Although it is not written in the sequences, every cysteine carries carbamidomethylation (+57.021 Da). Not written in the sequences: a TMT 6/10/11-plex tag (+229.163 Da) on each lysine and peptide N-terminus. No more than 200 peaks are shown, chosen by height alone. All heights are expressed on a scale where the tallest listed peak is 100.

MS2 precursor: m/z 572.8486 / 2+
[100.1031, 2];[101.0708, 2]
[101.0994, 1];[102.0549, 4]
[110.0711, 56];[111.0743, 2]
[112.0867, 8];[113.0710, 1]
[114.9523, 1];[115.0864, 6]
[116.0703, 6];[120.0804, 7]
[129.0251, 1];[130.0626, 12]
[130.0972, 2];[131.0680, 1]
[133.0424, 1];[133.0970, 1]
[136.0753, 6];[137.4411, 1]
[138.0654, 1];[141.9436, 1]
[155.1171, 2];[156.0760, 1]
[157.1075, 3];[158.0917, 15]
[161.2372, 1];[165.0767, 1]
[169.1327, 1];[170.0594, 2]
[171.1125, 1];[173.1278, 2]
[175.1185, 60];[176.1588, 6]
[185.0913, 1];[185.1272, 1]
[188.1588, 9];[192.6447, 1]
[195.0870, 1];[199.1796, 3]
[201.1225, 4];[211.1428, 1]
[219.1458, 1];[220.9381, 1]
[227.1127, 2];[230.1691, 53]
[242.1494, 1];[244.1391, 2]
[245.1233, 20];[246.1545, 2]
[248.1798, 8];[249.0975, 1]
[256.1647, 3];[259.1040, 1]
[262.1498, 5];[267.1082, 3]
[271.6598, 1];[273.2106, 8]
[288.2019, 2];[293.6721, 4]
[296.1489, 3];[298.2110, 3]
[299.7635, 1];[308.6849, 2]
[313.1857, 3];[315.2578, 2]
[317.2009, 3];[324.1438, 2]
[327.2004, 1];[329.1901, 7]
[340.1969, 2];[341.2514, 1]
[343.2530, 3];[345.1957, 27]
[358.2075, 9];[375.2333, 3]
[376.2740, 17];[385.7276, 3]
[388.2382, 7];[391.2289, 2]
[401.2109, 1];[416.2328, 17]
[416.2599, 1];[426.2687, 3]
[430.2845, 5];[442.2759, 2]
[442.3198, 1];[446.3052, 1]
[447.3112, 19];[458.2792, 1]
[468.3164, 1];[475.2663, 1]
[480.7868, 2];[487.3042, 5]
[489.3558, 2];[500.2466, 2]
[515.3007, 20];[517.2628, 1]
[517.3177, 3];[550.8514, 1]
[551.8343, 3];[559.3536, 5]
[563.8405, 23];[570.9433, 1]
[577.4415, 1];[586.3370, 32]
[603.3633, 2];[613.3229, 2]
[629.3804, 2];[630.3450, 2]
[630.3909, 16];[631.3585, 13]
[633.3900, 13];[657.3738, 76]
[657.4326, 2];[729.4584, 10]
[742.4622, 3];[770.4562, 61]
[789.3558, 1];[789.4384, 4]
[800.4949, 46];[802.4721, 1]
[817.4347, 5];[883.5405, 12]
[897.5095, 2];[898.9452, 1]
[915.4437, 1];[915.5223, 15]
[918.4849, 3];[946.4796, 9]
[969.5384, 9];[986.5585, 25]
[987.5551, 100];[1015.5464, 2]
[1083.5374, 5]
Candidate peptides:
1. DAVAALLSR | 99%
Mods: only the fixed ones | Formula: C47[13C]4H90N13[15N]O15 | Cleavages seen: 8 of 8 | Species: Nematostella vectensis | Precursor neutral mass: 1143.683 Da
Labelled peaks: [(112.09, "imm. R-NH3"), (157.11, "y1-H2O"), (158.09, "y1-NH3"), (171.11, "int AV"), (173.13, "int LS-CO"), (175.12, "y1"), (185.13, "int AL"), (201.12, "int LS"), (230.17, "cleaved tag"), (242.15, "int AVA"), (244.14, "y2-H2O"), (245.12, "y2-NH3"), (256.16, "int AAL"), (262.15, "y2"), (298.21, "int ALL"), (313.19, "int AVAA"), (317.20, "a1"), (345.20, "b1"), (358.21, "y3-NH3"), (375.23, "y3"), (388.24, "a2"), (416.23, "b2"), (487.30, "a3"), (515.30, "b3"), (559.35, "y5"), (563.84, "precursor-H2O++"), (586.34, "b4"), (629.38, "a5"), (630.39, "y6"), (657.37, "b5"), (729.46, "y7"), (742.46, "a6"), (770.46, "b6"), (800.49, "y8"), (883.54, "b7")]

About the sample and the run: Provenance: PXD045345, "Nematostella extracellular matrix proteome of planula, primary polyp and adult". Source species: Nematostella vectensis. Sample conditions: material: decellularized mesoglea (extracellular matrix). Peptides were generated by digestion with trypsin. The instrument in this experiment was Q Exactive.